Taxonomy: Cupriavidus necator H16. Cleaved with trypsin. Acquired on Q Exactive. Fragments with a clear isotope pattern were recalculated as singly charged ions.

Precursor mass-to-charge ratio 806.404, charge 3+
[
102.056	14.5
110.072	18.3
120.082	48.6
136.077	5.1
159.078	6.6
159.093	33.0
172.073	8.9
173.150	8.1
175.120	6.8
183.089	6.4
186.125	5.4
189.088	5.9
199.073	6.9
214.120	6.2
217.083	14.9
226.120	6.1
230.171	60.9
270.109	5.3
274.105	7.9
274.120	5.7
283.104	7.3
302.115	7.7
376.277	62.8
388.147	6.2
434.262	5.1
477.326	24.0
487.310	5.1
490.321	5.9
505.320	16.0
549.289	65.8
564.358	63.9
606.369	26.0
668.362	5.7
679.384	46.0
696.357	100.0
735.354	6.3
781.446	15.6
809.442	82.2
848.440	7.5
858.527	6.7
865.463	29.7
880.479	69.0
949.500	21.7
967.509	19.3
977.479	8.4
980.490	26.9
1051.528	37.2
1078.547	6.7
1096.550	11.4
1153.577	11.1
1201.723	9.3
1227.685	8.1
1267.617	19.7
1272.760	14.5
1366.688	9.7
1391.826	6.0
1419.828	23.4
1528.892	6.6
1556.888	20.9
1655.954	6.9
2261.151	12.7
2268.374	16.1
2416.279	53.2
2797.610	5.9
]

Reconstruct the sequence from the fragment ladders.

The neutral mass is 2416.190 Da for the 3+ precursor at m/z 806.404.

The y ions, taken from the C-terminus, build up from water plus a proton (19.018):
y1 376.277: +357.259 = K(+229.16)
y2 477.326: +101.049 = T
y3 564.358: +87.032 = S
y4 679.384: +115.026 = D
y5 865.463: +186.079 = W
y6 980.490: +115.027 = D
y7 1051.528: +71.038 = A
From the last y ion to the intact peptide (MH+): 1365.67 = a gap that this step does not resolve

b fragments, read from the N-terminus, starting with one proton (1.007):
b2 434.262: +433.255 = a gap that fits F + G, after taking off the terminal +229.16 (order open)
b3 549.289: +115.027 = D
b4 696.357: +147.068 = F
b5 809.442: +113.085 = L/I
b6 880.479: +71.037 = A
b7 967.509: +87.030 = S
b8 1096.550: +129.041 = E
b9 1153.577: +57.027 = G
b10 1267.617: +114.040 = N
b11 1366.688: +99.071 = V

Putting the steps together: [433.255]DFLASEGNVADWDSTK(tmt). This is not a full sequence. L = Leu or Ile.

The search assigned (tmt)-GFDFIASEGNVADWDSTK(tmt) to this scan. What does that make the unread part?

The gap of 433.255 is (tmt)-GF, calculated 433.253.
Its calculated mass is 2416.195 Da, and the precursor gives 2416.190.

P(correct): 99%
Interpreted peaks:
102.06 → imm(E)
120.08 → imm(F)
159.08 → int AS
159.09 → imm(W)
172.07 → int GN
186.13 → int NV-28
189.09 → int ST
199.07 → int SE-18
214.12 → int NV
217.08 → int SE
230.17 → whole tag
274.11 → int SEG
274.12 → int DW-28
302.12 → int DW
376.28 → y1
388.15 → int SEGN
434.26 → b2
477.33 → y2
549.29 → b3
564.36 → y3
668.36 → a4
679.38 → y4
696.36 → b4
781.45 → a5
809.44 → b5
848.44 → y5-17
865.46 → y5
880.48 → b6
949.50 → b7-18
967.51 → b7
980.49 → y6
1051.53 → y7
1078.55 → b8-18
1096.55 → b8
1153.58 → b9
1267.62 → b10
1366.69 → b11